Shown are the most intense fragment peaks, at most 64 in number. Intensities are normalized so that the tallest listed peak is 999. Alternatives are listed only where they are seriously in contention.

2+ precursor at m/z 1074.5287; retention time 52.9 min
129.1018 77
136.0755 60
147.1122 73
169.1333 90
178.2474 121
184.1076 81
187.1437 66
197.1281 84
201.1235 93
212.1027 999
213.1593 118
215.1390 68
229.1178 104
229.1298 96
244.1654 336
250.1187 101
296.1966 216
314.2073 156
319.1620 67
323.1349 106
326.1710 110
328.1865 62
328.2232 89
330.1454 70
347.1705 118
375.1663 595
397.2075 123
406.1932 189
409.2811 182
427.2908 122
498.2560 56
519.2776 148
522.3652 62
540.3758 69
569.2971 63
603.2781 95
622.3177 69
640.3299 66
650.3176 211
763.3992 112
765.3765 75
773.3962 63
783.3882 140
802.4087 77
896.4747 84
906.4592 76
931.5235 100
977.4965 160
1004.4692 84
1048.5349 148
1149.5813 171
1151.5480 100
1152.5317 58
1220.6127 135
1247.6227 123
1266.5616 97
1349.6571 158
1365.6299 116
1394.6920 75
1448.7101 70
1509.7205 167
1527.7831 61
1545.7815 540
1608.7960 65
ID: VEPNYPVEATAAE[Methyl]IMLSDGK
Estimated confidence: 90%
Modified residues: methylation on E13; Monoisotopic mass: 2147.0456 Da; Precursor mass error: -1.3 ppm; Matched intensity: 43%; Bonds covered: 15 of 19; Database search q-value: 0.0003; Precursor neutral mass: 2147.043 Da
Identified fragments: 375.17 is internal PNY, 1545.78 is y15, 650.32 is y6, 406.19 is y4, 1149.58 is y11, 977.50 is y9, 1349.66 is y13, 1048.53 is y10, 519.28 is y5, 1220.61 is y12, 397.21 is internal PVEA, 763.40 is y7, 326.17 is b3, 229.12 is b2, 603.28 is b5, 201.12 is a2, 129.10 is y1-H2O, 906.46 is y8, 147.11 is y1, 319.16 is y3, 773.40 is y15++, 328.19 is internal AE[Methyl]I, 1527.78 is y15-H2O, 136.08 is immonium Y, 498.26 is internal PVEAT

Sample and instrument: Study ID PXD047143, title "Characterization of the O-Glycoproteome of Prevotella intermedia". The material is from Prevotella intermedia ATCC 25611 = DSM 20706. Sample details: strain: ATCC 25611. Digestion of the proteins employed trypsin. Recorded on Orbitrap Fusion Lumos.